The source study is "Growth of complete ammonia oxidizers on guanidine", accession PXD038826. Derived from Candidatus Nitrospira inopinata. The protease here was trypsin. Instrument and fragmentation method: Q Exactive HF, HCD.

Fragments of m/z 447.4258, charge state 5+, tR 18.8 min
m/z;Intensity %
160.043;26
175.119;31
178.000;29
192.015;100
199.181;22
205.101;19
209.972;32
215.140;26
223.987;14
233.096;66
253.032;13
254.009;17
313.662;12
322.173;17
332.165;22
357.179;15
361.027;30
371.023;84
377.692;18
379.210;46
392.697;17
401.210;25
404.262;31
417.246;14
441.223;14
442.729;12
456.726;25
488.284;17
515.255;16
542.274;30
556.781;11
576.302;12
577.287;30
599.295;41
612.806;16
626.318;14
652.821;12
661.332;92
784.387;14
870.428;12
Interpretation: SAHRFNAQPANRHFGYGFR
Confidence: 99%
Mods: none; Chemical formula: C100H141N35O25; Calculated monoisotopic mass: 2232.0838 Da; Mass error: +3.9 ppm; Matched intensity: 32%; Backbone bonds with an ion: 8 of 18; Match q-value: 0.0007; Protein match: Sulfatase-modifying factor enzyme-like domain-containing protein (NITINOP_0602, A0A0S4KQG7); Taxon: Candidatus Nitrospira; Residues the ladder does not order: S1-N6, N11-G15, G17-F18
Marked peaks:
175.119 → y1
379.210 → y3
542.274 → y4
577.287 → y9^2+
612.806 → y10^2+
661.332 → y11^2+
441.223 → y11^3+
357.179 → b6^2+
784.387 → b7
392.697 → b7^2+
456.726 → b8^2+
652.821 → y11-17^2+
576.302 → internal PANRH